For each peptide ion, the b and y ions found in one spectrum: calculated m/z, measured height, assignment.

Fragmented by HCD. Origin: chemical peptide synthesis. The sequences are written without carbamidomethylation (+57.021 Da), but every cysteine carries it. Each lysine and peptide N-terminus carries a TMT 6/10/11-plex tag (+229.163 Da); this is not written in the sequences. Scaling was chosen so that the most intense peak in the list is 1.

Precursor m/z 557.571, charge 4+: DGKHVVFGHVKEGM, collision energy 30
150.058|0.060 = y1
207.080|0.020 = y2
299.517|0.080 = b4^3
332.539|0.170 = b5^3
345.197|0.250 = b1
365.562|0.150 = b6^3
380.242|0.050 = b3^2
396.728|0.040 = y5^2
414.585|0.030 = b7^3
433.592|0.110 = b8^3
448.771|0.480 = b4^2
465.257|0.220 = y6^2
479.279|0.670 = b9^3
493.768|0.090 = y7^2
498.306|0.520 = b5^2
512.301|0.270 = b10^3
547.840|0.510 = b6^2
567.302|0.130 = y8^2
616.837|0.030 = y9^2
621.374|0.310 = b7^2
628.362|0.100 = y13^3
631.387|0.060 = b11^3
649.885|1.000 = b8^2
674.401|0.030 = b12^3
693.380|0.620 = y4
718.414|0.240 = b9^2
792.449|0.330 = y5
929.508|0.050 = y6
986.529|0.060 = y7
1133.598|0.030 = y8

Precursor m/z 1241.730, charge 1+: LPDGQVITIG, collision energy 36
343.254|1.000 = b1
440.307|0.040 = b2
555.334|0.590 = b3
612.355|0.130 = b4
740.414|0.620 = b5
839.482|0.340 = b6
952.567|0.140 = b7
1053.614|0.070 = b8

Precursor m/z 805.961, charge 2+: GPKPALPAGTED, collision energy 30
263.087|0.030 = y2
287.192|0.050 = b1
421.157|0.050 = y4
511.842|1.000 = b6^2
560.368|0.090 = b7^2
589.246|0.680 = y6
595.887|0.380 = b8^2
624.397|0.260 = b9^2
674.921|0.350 = b10^2
702.330|0.030 = y7
739.443|0.630 = b11^2
741.502|0.170 = b3
870.420|0.080 = y9
909.592|0.140 = b5
1022.676|0.650 = b6
1247.788|0.040 = b9

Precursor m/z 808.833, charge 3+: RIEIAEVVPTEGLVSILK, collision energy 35
314.703|0.030 = b3^2
376.276|0.610 = y1
386.271|0.030 = b1
406.763|0.050 = b5^2
471.285|0.680 = b6^2
489.360|0.730 = y2
520.819|0.640 = b7^2
570.353|0.470 = b8^2
602.444|0.290 = y3
618.879|0.030 = b9^2
628.398|0.050 = b3
643.400|0.050 = y10^2
669.403|0.080 = b10^2
689.476|1.000 = y4
733.924|0.120 = b11^2
741.482|0.030 = b4
762.435|0.330 = b12^2
788.544|0.480 = y5
812.519|0.040 = b5
818.977|0.190 = b13^2
868.511|0.060 = b14^2
901.628|0.070 = y6
912.027|0.050 = b15^2
941.562|0.530 = b6
958.650|0.220 = y7
1040.630|0.550 = b7
1087.692|0.080 = y8
1139.699|0.810 = b8
1188.740|0.080 = y9
1285.793|0.330 = y10
1466.842|0.040 = b11
1523.863|0.140 = b12
1636.947|0.040 = b13

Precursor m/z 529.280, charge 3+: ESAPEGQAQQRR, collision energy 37
175.119|0.240 = y1
329.691|0.030 = y5^2
331.220|0.060 = y2
359.213|0.100 = b1
422.231|0.360 = y7^2
446.245|0.180 = b2
459.279|0.020 = y3
517.282|1.000 = b3
535.279|0.110 = y9^2
570.797|0.060 = y10^2
614.313|0.240 = y11^2
658.374|0.030 = y5
706.360|0.120 = b11^2
743.377|0.330 = b5
800.399|0.120 = b6
928.457|0.080 = b7
999.494|0.050 = b8
1069.550|0.040 = y9

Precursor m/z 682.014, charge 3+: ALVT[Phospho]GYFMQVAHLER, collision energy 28
175.119|0.160 = y1
277.656|0.130 = y4^2
301.207|0.060 = b1
304.162|0.110 = y2
313.174|0.130 = y5^2
362.709|0.100 = y6^2
414.291|0.080 = b2
417.246|0.180 = y3
426.738|0.170 = y7^2
492.258|0.330 = y8^2
513.360|0.170 = b3
554.305|0.450 = y4
565.792|0.410 = y9^2
625.342|1.000 = y5
675.835|0.170 = y11^2
724.410|0.600 = y6
751.395|0.140 = b5
814.399|0.040 = b12^2
852.469|0.600 = y7
914.459|0.540 = b6
935.462|0.050 = b14^2
983.509|0.350 = y8
1061.527|0.230 = b7
1130.578|0.120 = y9
1192.568|0.090 = b8